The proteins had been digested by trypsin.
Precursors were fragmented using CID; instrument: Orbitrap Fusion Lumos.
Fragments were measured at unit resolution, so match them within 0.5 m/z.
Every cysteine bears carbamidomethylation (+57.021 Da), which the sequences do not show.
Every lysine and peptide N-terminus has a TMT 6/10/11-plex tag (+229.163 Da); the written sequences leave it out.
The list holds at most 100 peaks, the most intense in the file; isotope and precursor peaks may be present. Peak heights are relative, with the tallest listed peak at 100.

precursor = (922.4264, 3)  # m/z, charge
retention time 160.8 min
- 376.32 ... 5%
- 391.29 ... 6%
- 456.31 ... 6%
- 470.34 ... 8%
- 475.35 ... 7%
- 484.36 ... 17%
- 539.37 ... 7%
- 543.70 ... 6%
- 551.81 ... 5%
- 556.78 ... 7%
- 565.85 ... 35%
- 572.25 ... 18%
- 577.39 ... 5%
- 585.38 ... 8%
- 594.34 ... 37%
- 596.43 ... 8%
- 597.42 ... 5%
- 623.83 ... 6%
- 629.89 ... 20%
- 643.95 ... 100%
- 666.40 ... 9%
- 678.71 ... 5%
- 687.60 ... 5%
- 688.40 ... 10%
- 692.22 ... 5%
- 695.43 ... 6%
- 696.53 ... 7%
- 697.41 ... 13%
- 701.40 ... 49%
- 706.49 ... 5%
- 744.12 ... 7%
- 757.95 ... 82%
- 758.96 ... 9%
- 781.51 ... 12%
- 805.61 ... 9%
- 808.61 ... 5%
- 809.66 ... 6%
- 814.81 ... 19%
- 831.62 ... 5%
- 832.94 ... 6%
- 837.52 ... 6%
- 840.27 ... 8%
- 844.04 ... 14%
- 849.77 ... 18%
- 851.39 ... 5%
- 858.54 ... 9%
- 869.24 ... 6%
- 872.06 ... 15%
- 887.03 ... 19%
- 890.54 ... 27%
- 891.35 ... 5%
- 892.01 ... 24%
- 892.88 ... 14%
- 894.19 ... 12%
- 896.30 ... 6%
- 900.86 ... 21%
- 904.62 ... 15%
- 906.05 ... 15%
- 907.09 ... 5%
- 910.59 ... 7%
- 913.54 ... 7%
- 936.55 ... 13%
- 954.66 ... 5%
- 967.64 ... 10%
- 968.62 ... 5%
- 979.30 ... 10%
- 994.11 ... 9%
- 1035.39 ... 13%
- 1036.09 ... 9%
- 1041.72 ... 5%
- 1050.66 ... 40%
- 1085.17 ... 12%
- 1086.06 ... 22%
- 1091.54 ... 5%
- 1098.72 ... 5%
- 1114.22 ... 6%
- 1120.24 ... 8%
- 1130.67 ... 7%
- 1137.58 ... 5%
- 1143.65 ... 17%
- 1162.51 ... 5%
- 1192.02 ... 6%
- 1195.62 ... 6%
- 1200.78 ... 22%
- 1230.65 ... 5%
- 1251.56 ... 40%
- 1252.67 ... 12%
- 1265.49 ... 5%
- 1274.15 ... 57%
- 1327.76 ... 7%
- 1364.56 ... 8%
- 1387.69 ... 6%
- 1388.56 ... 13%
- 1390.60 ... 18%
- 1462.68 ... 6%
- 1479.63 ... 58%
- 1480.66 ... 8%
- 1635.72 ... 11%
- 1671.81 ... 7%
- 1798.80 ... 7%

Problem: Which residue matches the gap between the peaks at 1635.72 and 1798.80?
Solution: Subtraction gives 163.08, which matches the residue mass of tyrosine (Y) (163.06).

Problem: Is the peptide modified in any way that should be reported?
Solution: None.

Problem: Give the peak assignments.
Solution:
m/z 666.40: y6
m/z 894.19: y8 +DI
m/z 1137.58: y10 +NE
m/z 1251.56: y11 +N
m/z 1364.56: y12 +I
m/z 1479.63: y13 +D
m/z 1635.72: y15 +GV
m/z 1798.80: y16 +Y
m/z 781.51: b6
m/z 391.29: b6^2
m/z 967.64: b7 +W
m/z 484.36: b7^2
m/z 1130.67: b8 +Y
m/z 565.85: b8^2
m/z 594.34: b9^2 +G
m/z 643.95: b10^2 +V
m/z 701.40: b11^2 +D
m/z 757.95: b12^2 +I
m/z 814.81: b13^2 +N
m/z 872.06: b14^2 +N
m/z 936.55: b15^2 +E
m/z 994.11: b16^2 +D
m/z 1050.66: b17^2 +I
m/z 1086.06: b18^2 +A
m/z 1143.65: b19^2 +D
m/z 1200.78: b20^2 +N
m/z 1274.15: b21^2 +F
m/z 968.62: b7 13C
m/z 1252.67: y11 13C
m/z 1480.66: y13 13C

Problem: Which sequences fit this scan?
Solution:
* HAQGGTWYGVDINNEDIADNFEA	99%

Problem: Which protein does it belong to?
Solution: T-complex protein 1 subunit eta (CCT7, Q99832), residues 468 to 490.

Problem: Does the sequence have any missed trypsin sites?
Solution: Zero missed sites.

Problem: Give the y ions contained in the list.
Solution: y6, y8, y10, y11, y12, y13, y15 and y16.

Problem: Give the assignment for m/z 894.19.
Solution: What appears at m/z 894.19 is y8, namely the last 8 residues (DIADNFEA), charge 1+.